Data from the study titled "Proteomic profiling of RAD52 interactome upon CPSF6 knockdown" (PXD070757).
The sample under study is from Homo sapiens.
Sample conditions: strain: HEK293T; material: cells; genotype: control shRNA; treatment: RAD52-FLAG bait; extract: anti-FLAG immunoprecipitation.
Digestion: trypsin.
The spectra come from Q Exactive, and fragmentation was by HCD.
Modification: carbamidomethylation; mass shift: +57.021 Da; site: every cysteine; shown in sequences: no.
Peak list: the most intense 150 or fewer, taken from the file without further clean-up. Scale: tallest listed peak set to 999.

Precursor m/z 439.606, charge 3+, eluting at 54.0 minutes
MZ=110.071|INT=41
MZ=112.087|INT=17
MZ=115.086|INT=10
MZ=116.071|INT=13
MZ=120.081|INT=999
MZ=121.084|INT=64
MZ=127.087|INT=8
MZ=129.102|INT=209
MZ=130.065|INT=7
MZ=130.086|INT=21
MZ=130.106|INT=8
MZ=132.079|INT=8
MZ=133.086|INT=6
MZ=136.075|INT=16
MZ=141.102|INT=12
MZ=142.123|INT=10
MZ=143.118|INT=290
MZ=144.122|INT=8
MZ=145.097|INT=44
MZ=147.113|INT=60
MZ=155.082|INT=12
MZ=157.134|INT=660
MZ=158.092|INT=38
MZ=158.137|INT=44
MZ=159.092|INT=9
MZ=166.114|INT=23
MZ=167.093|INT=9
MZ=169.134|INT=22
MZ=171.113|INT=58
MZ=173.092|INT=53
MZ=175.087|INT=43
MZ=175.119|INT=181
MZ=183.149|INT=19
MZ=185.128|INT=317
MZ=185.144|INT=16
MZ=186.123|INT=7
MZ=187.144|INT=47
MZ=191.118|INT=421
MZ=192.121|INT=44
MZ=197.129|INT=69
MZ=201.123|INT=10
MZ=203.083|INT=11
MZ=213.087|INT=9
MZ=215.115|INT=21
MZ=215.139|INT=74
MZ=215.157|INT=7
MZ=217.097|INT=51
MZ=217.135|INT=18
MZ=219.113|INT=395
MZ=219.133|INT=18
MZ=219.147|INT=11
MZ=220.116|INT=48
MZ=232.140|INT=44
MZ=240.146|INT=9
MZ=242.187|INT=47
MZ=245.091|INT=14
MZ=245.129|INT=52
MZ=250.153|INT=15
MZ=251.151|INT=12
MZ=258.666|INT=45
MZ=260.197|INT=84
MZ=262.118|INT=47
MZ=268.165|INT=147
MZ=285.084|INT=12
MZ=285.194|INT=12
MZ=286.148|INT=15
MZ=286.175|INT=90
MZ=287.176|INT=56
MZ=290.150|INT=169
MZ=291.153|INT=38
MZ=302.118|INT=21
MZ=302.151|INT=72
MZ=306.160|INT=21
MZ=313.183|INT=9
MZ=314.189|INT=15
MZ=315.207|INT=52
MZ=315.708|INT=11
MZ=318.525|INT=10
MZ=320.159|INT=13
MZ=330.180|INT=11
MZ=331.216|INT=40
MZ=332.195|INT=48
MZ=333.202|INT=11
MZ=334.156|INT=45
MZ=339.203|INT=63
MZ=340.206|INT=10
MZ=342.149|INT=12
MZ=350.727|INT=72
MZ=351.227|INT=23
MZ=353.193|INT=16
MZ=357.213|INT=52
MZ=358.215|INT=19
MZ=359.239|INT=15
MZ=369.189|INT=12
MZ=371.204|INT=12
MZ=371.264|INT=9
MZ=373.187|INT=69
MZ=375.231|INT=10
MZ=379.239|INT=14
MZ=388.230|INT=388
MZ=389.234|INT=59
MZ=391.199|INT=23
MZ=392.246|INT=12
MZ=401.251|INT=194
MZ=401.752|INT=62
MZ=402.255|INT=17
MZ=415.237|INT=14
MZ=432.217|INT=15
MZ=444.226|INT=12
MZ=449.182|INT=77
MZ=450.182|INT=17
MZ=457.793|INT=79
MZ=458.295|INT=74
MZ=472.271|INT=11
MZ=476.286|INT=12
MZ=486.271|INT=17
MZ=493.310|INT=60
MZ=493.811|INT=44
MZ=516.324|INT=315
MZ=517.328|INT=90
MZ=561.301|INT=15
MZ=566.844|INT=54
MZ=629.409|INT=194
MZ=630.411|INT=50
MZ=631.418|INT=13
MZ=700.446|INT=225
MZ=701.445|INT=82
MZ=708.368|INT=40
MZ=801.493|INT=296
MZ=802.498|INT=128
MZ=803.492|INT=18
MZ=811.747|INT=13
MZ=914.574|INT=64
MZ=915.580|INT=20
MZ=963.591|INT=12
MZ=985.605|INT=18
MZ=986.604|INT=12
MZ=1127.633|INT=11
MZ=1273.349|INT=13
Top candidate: IAFAITAIKGVGR (99%)
Modified residues: none | Formula: C61H105N17O15 | Intensity explained: 72% | Backbone bonds with an ion: 10 of 12 | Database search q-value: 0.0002 | Taxon: Homo sapiens | Observed mass: 1315.796 Da
Assignments:
112.087  immonium R-NH3
120.081  immonium F
121.084  immonium F isotope
145.097  int(TA-CO)
155.082  int(TA-H2O)
157.134  a2
158.092  y1-NH3
158.137  a2 isotope
173.092  int(TA)
175.119  y1
185.128  b2
186.123  int(KG)
187.144  int(IT-CO)
191.118  int(AF-CO)
192.121  int(AF-CO) isotope
197.129  int(IT-H2O)
215.115  y2-NH3
215.139  int(IT)
219.113  int(AF)
220.116  int(AF) isotope
232.140  y2
242.187  int(IK)
250.153  y5-NH3++
258.666  y5++
268.165  int(AIT-H2O)
285.194  int(KGV)
286.175  int(AIT)
290.150  int(AFA)
291.153  int(AFA) isotope
314.189  b3-H2O
315.207  y6++
315.708  y6++ isotope
332.195  b3
333.202  b3 isotope
350.727  y7++
351.227  y7++ isotope
357.213  int(AITA)
358.215  int(AITA) isotope
371.204  y4-NH3
388.230  y4
389.234  y4 isotope
392.246  y8-H2O++
401.251  y8++
401.752  y8++ isotope
402.255  y8++ 2nd isotope
457.793  y9++
458.295  y9++ isotope
493.310  y10++
493.811  y10++ isotope
566.844  y11++
629.409  y6
630.411  y6 isotope
631.418  y6 2nd isotope
700.446  y7
701.445  y7 isotope
801.493  b8
802.498  b8 isotope
914.574  y9
915.580  y9 isotope
985.605  y10
986.604  y10 isotope